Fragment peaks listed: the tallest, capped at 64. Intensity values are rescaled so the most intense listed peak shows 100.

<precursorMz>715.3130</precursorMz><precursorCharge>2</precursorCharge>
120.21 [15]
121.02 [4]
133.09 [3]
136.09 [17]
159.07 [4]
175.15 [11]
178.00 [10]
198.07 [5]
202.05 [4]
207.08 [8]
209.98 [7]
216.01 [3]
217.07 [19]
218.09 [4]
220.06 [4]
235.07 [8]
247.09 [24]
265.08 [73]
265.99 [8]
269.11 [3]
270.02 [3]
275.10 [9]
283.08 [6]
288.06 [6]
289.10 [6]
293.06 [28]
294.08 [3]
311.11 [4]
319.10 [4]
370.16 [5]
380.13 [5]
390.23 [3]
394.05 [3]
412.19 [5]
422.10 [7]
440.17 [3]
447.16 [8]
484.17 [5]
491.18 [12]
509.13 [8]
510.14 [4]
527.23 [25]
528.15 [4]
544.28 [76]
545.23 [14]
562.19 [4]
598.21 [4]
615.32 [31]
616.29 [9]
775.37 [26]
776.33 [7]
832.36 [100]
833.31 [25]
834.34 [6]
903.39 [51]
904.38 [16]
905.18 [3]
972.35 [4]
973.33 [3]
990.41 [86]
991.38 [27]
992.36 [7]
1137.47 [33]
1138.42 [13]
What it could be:
  EYFSAGC(cam)APGSQR (almost certain, 99%)
Elemental formula: C60H88N18O21S; Theoretical neutral mass: 1428.6092 Da; Precursor error: +1.6 ppm; Share of listed intensity explained: 78%; Backbone bonds with an ion: 10 of 12; Measured neutral mass: 1428.611 Da; Peptide ends: one end was not made by the enzyme
Peak assignments:
| m/z | ion |
|---|---|
| 175.15 | y1 |
| 390.23 | y3 |
| 447.16 | y4 |
| 544.28 | y5 |
| 615.32 | y6 |
| 775.37 | y7 |
| 832.36 | y8 |
| 903.39 | y9 |
| 990.41 | y10 |
| 1137.47 | y11 |
| 293.06 | b2 |
| 440.17 | b3 |
| 527.23 | b4 |
| 598.21 | b5 |
| 972.35 | y10-H2O |
| 275.10 | b2-H2O |
| 422.10 | b3-H2O |
| 509.13 | b4-H2O |
| 265.08 | a2 |
| 412.19 | a3 |
| 120.21 | imm(F) |
| 136.09 | imm(Y) |
| 528.15 | b4 M+1 |
| 545.23 | y5 M+1 |
| 616.29 | y6 M+1 |
| 776.33 | y7 M+1 |
| 833.31 | y8 M+1 |
| 904.38 | y9 M+1 |
| 991.38 | y10 M+1 |
| 1138.42 | y11 M+1 |

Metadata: The peptides come from proteins digested with trypsin. The technique used to fragment the peptides was HCD. Low-resolution MS/MS; allow 0.5 m/z on fragment masses.